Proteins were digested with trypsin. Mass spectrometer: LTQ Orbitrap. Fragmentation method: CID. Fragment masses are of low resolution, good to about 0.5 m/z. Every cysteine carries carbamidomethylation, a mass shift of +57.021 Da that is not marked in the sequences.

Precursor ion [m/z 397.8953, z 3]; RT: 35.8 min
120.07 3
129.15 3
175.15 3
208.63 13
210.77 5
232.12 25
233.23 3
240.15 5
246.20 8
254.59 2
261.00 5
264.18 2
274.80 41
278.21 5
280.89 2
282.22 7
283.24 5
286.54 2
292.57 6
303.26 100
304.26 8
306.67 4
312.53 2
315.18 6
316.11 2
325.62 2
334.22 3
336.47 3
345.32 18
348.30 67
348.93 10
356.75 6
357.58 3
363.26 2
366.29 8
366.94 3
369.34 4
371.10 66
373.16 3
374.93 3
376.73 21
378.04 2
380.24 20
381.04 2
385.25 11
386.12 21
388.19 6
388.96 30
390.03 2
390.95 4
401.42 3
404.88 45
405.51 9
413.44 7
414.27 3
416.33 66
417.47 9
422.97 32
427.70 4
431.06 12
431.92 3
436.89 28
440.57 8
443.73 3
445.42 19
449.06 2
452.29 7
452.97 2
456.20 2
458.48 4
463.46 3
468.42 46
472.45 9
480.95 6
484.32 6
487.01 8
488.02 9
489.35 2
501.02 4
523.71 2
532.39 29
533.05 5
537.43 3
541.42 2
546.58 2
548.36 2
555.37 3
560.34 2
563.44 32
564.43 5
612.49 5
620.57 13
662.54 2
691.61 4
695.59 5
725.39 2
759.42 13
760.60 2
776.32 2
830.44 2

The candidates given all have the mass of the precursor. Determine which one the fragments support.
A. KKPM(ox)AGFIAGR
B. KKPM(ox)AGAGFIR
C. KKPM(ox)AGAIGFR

A

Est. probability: 98%
Fragment annotation:
* 175.15 = y1
* 208.63 = y4^2
* 232.12 = y2
* 303.26 = y3
* 388.96 = b7^2
* 416.33 = y4
* 417.47 = y4 13C
* 445.42 = b8^2
* 468.42 = y9^2
* 532.39 = y10^2
* 563.44 = y5
* 564.43 = y5 13C
* 759.42 = b7-NH3
* 760.60 = b7-NH3 13C